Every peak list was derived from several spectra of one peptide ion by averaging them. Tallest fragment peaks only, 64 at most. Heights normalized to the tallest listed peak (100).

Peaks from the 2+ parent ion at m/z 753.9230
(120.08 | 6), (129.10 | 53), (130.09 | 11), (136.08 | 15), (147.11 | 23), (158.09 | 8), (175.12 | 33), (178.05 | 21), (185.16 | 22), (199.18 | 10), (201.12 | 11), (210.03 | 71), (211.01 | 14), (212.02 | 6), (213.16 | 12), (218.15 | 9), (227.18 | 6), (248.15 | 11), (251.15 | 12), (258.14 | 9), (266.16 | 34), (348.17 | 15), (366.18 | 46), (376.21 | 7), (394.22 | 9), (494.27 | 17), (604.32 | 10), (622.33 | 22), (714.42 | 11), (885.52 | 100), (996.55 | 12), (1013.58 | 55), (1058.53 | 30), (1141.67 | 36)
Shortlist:
#1 DIHKQPVSQSLVR (90%)
Formula: C65H111N21O20 | Share of listed intensity explained: 59% | Protein: Cyclic di-GMP phosphodiesterase PdeR (pdeR, P77334) | Organism: Escherichia coli | Order not fixed by the main ion series: D1-H3, P6-V12
Annotation:
175.12	y1
885.52	y8
1013.58	y9
1141.67	y10
366.18	b3
494.27	b4
622.33	b5
158.09	y1-17
996.55	y9-17
348.17	b3-18
604.32	b5-18
201.12	a2
185.16	internal LV-28
213.16	internal LV
251.15	internal IH
266.16	internal HK
394.22	internal HKQ

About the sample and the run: Derived from Escherichia coli. MS2 fragmentation method: HCD.